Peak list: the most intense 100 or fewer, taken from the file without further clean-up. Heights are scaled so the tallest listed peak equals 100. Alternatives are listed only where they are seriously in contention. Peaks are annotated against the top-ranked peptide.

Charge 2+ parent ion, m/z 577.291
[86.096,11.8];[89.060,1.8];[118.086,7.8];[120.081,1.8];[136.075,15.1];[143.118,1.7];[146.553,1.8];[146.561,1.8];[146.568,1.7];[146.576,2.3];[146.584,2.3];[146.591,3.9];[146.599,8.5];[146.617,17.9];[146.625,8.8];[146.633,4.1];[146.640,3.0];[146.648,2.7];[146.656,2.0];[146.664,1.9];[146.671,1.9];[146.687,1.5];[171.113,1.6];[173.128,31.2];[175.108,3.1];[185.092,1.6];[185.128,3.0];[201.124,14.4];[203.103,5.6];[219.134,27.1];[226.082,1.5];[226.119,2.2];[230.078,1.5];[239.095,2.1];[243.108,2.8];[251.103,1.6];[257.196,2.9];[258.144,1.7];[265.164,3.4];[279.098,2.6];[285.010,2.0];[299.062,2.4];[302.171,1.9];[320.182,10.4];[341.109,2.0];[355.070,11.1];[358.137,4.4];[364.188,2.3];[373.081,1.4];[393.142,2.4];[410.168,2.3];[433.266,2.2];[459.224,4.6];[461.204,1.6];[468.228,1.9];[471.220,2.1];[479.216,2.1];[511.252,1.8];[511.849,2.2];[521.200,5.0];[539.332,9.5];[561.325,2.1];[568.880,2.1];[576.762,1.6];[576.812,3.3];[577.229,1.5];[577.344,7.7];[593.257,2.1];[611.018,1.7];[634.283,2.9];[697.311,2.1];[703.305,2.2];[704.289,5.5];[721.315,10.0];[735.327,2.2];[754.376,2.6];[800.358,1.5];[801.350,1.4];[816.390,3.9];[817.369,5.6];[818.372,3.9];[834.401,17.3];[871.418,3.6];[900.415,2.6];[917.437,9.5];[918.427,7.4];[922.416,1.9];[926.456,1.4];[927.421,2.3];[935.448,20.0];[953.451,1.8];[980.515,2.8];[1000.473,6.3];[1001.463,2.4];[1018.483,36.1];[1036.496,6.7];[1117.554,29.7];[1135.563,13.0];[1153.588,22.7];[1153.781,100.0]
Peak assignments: 118.09 is y1 +V, 219.13 is y2 +T, 320.18 is y3 +T, 433.27 is y4 +I, 561.33 is y5 +Q, 953.45 is y8 +YDN, 201.12 is b2 +SL, 364.19 is b3 +Y, 479.22 is b4 +D, 593.26 is b5 +N, 721.32 is b6 +Q, 834.40 is b7 +I, 935.45 is b8 +T, 1036.50 is b9 +T, 302.17 is y3-H2O, 461.20 is b4-H2O, 703.31 is b6-H2O, 704.29 is b6-NH3, 816.39 is b7-H2O, 817.37 is b7-NH3, 917.44 is b8-H2O, 918.43 is b8-NH3, 1018.48 is b9-H2O, 173.13 is a2, 175.11 is TT-CO internal, 185.09 is TT-H2O internal, 203.10 is TT internal, 230.08 is DN internal, 243.11 is NQ internal, 251.10 is YD-CO internal, 279.10 is YD internal, 358.14 is DNQ internal, 393.14 is YDN internal, 471.22 is DNQI internal, 521.20 is YDNQ internal, 86.10 is immonium L/I, 136.08 is immonium Y, 818.37 is b7-NH3 isotope
Ranking:
* SLYDNQITTV | 0.99
PTMs: none | Backbone bonds with an ion: 8 of 9 | Order taken from the database: S1-L2

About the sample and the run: Taxonomy: Homo sapiens. Sample conditions: run type: fraction series; strain: SK-N-MC expressing HLA-A*02:01; material: cells; health: Ewing sarcoma; treatment: untreated; extract: HLA class I peptides (bb7.2 immunoprecipitation); fraction: 8. The peptides were measured without protease digestion. Note that the instrument was Orbitrap Fusion.